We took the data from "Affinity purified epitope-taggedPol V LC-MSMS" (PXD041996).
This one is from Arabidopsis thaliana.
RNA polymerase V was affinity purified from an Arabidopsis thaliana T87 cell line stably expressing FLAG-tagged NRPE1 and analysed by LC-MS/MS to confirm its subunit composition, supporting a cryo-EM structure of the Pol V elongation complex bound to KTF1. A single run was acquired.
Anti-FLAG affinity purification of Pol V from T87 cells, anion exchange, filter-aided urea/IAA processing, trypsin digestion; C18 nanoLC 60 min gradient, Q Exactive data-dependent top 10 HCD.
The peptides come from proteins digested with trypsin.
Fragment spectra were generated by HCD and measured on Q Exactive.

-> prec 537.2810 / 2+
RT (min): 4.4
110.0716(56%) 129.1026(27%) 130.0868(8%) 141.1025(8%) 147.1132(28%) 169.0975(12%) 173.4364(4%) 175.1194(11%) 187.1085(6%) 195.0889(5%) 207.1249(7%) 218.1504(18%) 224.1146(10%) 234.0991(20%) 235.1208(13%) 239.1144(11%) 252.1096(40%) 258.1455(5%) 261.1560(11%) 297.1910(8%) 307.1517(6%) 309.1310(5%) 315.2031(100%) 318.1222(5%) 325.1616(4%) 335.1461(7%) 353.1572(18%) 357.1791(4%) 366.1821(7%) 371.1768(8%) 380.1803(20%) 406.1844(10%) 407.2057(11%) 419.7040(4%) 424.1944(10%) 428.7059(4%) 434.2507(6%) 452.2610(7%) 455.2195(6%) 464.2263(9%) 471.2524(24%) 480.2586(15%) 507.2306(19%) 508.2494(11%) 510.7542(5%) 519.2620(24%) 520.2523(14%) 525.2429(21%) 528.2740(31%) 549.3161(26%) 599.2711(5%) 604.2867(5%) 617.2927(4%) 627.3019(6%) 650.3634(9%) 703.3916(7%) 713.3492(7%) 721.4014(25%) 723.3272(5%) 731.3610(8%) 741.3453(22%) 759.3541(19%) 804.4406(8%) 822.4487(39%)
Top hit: GGHTATPHPAK (high, 99%)
Calculated mass: 1072.5414 Da
Matched intensity: 84%
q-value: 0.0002
Measured neutral mass: 1072.547 Da
Residues whose order the peaks leave open: none
What each peak is: 147.1132 [y1], 218.1504 [y2], 315.2031 [y3], 452.2610 [y4], 549.3161 [y5], 650.3634 [y6], 721.4014 [y7], 822.4487 [y8], 480.2586 [y9(2+)], 252.1096 [b3], 353.1572 [b4], 424.1944 [b5], 525.2429 [b6], 759.3541 [b8], 380.1803 [b8(2+)], 428.7059 [b9(2+)], 464.2263 [b10(2+)], 129.1026 [y1-H2O], 130.0868 [y1-NH3], 297.1910 [y3-H2O], 434.2507 [y4-H2O], 703.3916 [y7-H2O], 804.4406 [y8-H2O], 471.2524 [y9-H2O(2+)], 234.0991 [b3-H2O], 335.1461 [b4-H2O], 406.1844 [b5-H2O], 507.2306 [b6-H2O], 604.2867 [b7-H2O], 741.3453 [b8-H2O], 371.1768 [b8-H2O(2+)], 419.7040 [b9-H2O(2+)], 455.2195 [b10-H2O(2+)], 224.1146 [a3], 325.1616 [a4], 731.3610 [a8], 528.2740 [parent-H2O(2+)], 141.1025 [internal-PA-CO], 169.0975 [internal-PA], 195.0889 [internal-GH], 207.1249 [internal-PH-CO], 235.1208 [internal-PH], 239.1144 [internal-HT], 407.2057 [internal-ATPH], 110.0716 [immonium H]